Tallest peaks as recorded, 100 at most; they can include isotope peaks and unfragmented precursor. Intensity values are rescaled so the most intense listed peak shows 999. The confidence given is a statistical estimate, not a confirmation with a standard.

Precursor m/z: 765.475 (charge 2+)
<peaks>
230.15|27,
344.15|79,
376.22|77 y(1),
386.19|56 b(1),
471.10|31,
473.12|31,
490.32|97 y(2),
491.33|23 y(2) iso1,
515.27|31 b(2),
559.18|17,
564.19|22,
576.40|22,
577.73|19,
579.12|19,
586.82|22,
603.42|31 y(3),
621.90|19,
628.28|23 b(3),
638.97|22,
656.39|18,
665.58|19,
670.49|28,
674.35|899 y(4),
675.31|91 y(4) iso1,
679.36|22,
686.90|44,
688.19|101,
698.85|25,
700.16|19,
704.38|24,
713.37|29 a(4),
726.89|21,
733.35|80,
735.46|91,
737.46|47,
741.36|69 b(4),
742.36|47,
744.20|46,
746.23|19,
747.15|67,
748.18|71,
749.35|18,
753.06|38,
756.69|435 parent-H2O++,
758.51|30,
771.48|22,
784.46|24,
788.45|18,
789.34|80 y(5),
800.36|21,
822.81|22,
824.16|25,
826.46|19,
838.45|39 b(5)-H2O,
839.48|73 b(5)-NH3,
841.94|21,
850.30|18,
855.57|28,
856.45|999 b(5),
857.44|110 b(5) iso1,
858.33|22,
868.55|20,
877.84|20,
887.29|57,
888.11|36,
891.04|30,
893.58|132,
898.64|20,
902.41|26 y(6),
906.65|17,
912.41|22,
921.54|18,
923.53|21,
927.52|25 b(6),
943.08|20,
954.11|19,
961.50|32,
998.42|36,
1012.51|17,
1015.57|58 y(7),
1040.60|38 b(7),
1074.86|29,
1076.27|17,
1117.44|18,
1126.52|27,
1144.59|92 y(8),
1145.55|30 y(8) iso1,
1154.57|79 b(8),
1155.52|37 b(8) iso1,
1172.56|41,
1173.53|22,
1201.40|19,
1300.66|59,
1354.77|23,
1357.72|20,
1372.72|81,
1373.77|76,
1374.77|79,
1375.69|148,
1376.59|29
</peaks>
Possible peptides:
* [+229.1629]-RQ[+0.9840]IIDAINK[+229.1629]: 99%
PTMs: a TMT 6/10/11-plex tag on the N-terminus, deamidation on Q2 and a TMT 6/10/11-plex tag on K9; Formula: C62[13C]8H122N16[15N]2O19; Calculated mass: 1528.9343 Da; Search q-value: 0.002; Source protein: Collagen alpha-3(VI) chain (COL6A3, P12111); Protein positions: 1700-1708; Protein's organism: Homo sapiens; Measured neutral mass: 1528.935 Da

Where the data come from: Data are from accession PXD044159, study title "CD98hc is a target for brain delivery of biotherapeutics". Sample species: Homo sapiens. The proteins were cleaved with trypsin. Recorded with CID fragmentation (instrument: Orbitrap Fusion). MS2 resolution: low (0.5 m/z tolerance).